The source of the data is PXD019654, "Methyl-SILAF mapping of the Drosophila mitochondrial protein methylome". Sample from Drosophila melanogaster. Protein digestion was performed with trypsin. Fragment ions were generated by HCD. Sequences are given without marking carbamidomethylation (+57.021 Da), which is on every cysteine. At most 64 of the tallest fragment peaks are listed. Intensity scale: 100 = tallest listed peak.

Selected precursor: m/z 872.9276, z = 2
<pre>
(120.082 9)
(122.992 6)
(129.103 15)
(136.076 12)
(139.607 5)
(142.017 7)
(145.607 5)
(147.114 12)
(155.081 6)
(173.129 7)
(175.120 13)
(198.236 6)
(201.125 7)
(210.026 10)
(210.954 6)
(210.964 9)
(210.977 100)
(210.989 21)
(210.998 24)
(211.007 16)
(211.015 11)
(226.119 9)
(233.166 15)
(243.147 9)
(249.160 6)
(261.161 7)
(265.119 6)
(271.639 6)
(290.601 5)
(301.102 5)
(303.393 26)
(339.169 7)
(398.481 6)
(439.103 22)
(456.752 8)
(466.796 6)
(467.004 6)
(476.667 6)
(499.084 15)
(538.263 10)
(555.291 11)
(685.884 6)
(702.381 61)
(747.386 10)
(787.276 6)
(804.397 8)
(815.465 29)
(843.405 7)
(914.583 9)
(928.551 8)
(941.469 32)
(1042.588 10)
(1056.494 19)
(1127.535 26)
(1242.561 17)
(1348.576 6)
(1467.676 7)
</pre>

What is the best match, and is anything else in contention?
- FINKDAN[Deamidated]GHGELCIR	very strong, 99%

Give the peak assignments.
y8	941.469
y10	1127.535
y9	1056.494
y11	1242.561
a2	233.166
y1	175.120
y6	747.386
imm F	120.082
b7	804.397
b8-H2O	843.405
b2	261.161
y13-NH3	1467.676